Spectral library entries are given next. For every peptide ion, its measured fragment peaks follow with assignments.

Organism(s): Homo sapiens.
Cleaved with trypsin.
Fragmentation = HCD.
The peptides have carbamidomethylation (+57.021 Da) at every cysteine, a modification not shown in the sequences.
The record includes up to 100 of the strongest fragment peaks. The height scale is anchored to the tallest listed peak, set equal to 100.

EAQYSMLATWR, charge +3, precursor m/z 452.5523
129.066 6
130.066 1
132.081 2
136.076 16 imm Y
143.082 6
145.098 2
155.082 16
157.108 2 y1-18
157.134 4
158.093 8 y1-17
159.092 14 imm W
170.060 1
173.093 4 a2
175.119 32 y1
183.077 17 b2-18
187.087 2
191.085 5 int SM-28
200.103 14 int AQ
201.070 3 int SM-18
201.087 3 b2
217.138 7
219.081 5 int SM
223.108 4 int YS-28
229.109 3
233.093 4 int YS-18
246.123 2
247.108 8
251.103 5 int YS
253.083 2
258.141 2 y4-18^2
260.140 4 int TW-28
261.090 1
264.134 2 int QY-28
274.119 3
275.103 2
280.627 2
281.118 1
283.141 2
288.135 6 int TW
292.129 4 int QY
293.127 1
299.151 4
311.135 49 b3-18
313.085 4
314.683 2 y5-18^2
327.146 5
329.146 7 b3
330.111 4
332.164 1 int SML
334.141 1
344.126 5
344.172 14 y2-17
361.151 7 int QYS-18
361.199 24 y2
362.136 9
364.133 4
367.162 3
379.161 1 int QYS
383.183 1
398.167 1
399.166 6
401.150 3
417.178 4
418.220 5
427.212 2
429.180 2
445.221 2 y3-17
446.208 2
454.222 2
462.247 49 y3
472.232 3
474.196 7 b4-18
489.260 4
492.204 1
493.175 2
498.251 2
512.183 1
515.275 37 y4-18
517.260 1
526.196 4
533.285 100 y4
539.293 1
543.219 12
544.214 5
561.233 9 b5-18
564.214 1
579.241 3 b5
617.258 1
628.357 19 y5-18
646.368 33 y5
692.272 5 b6-18
710.288 3 b6
759.396 6 y6-18
777.412 5 y6
846.424 4 y7-18
847.442 2
864.444 2 y7
1187.366 1
1258.890 1
1301.706 2
Estimated confidence: 99%

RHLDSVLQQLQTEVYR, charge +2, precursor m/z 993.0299
110.071 2 imm H
112.087 4 imm R-17
120.081 8
129.102 2
136.075 19 imm Y
157.108 12 y1-18
173.128 4
175.118 18 y1
185.091 4
212.103 1 int QT-18
213.087 18
230.113 2 int QT
233.128 2
242.113 2
249.123 10
249.145 2
250.988 1
253.118 7
277.116 13
277.141 4 b2-17
279.096 2
294.168 2 b2
310.176 1
321.155 6 y2-17
338.181 3 y2
348.160 1
376.149 17
390.204 4
407.251 2 b3
420.222 2 y3-17
424.275 2
437.251 14 y3
465.196 21
475.218 2
487.179 4
505.249 7 b4-17
522.277 100 b4
539.294 2 b9^2
566.295 2 y4
569.299 2
586.248 2
595.841 1 b10^2
659.863 3 b11^2
701.383 2 b12-18^2
708.379 4 b6
766.394 2 b13-17^2
768.427 5
774.909 4 b13^2
775.409 6 b13^2 isotope
777.385 1 y6-18
795.397 2 y6
821.462 5 b7
824.446 4 b14^2
905.978 1 b15^2
908.483 3 y7
914.978 4 y15^2
915.476 9 y15^2 isotope
949.519 4 b8
950.536 2
957.004 1
961.395 2
963.513 4
964.500 2
964.992 6
971.013 7
971.534 8
972.024 11
975.518 2
976.009 4
976.503 6
984.032 13 p-18^2
984.519 77 p-17^2
985.724 2
986.542 2
1036.548 2 y8
1077.575 4 b9
1109.455 2
1164.595 2 y9
1190.656 4 b10
1208.995 8
1238.500 6
1245.034 1
1258.521 8
1277.692 5 y10
1309.539 4
1319.734 3
1418.683 2
1419.752 2 b12
1463.782 55 y12
1531.771 1 b13-17
1548.809 6 b13
1578.797 4 y13
1579.808 4 y13 isotope
1647.885 2 b14
1648.864 2
1691.890 1 y14
1692.892 4
1810.962 4 b15
1811.961 5 b15 isotope
1828.968 7 y15
Estimated confidence: 99%

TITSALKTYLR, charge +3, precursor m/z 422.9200
110.072 1
116.072 1
120.082 1
129.103 16
134.994 1
136.076 3 imm Y
142.123 5
143.082 2
143.119 5
147.114 1
157.135 6
159.077 1 int SA
161.093 6 int TS-28
167.021 6
169.135 1
171.078 13 int TS-18
175.120 9 y1
187.145 100 a2
189.088 4 int TS
197.131 1 b2-18
215.141 11 b2
237.062 1
237.125 1
239.090 1
242.115 18 int TSA-18
242.188 2 int LK
260.125 11 int TSA
271.177 1 y2-17
284.011 2
288.204 2 y2
313.027 2
332.197 1 y5-17^2
340.711 6 y5^2
346.220 1
373.214 1 int ITSA
397.254 6 y6^2
399.207 1
432.772 10 y7^2
451.271 9 y3
467.282 3 y8-18^2
476.289 17 y8^2
496.279 1
504.802 2
508.285 1
508.799 1
517.806 4 y9-18^2
526.812 54 y9^2
530.699 1
532.300 1
534.309 2 y4-18
552.318 37 y4
583.356 3 y10^2
660.227 2
663.386 2 y5-17
680.413 37 y5
793.497 16 y6
864.535 15 y7
951.576 6 y8
Estimated confidence: 90%